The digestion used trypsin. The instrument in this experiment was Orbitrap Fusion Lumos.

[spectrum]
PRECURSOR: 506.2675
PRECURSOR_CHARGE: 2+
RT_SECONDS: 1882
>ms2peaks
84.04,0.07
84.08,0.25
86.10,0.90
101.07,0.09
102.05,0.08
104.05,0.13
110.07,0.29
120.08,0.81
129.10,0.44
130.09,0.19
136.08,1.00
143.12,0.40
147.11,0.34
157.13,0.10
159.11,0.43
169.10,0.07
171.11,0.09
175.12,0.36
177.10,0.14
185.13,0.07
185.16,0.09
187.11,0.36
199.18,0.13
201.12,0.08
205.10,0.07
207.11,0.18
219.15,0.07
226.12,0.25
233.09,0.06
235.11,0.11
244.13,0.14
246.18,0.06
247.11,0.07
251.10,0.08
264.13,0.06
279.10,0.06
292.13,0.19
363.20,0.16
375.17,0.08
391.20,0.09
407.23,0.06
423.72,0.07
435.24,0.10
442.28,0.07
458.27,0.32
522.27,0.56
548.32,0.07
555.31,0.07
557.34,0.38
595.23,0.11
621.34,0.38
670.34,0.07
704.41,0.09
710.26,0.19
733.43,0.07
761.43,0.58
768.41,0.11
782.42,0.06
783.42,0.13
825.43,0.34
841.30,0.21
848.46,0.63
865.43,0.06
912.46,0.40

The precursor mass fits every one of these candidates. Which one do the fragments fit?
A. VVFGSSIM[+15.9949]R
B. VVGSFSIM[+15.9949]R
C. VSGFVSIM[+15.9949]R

Best fit: C

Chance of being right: 99%
Interpreted peaks:
m/z 86.10: imm(L/I)
m/z 104.05: imm(M)
m/z 120.08: imm(F)
m/z 159.11: a2
m/z 169.10: b2-H2O
m/z 175.12: y1
m/z 187.11: b2
m/z 226.12: b3-H2O
m/z 244.13: b3
m/z 292.13: internal SGF
m/z 363.20: a4
m/z 391.20: b4
m/z 435.24: y3
m/z 458.27: y4-CH4SO
m/z 522.27: y4
m/z 557.34: y5-CH4SO
m/z 621.34: y5
m/z 704.41: y6-CH4SO
m/z 761.43: y7-CH4SO
m/z 768.41: y6
m/z 825.43: y7
m/z 848.46: y8-CH4SO
m/z 912.46: y8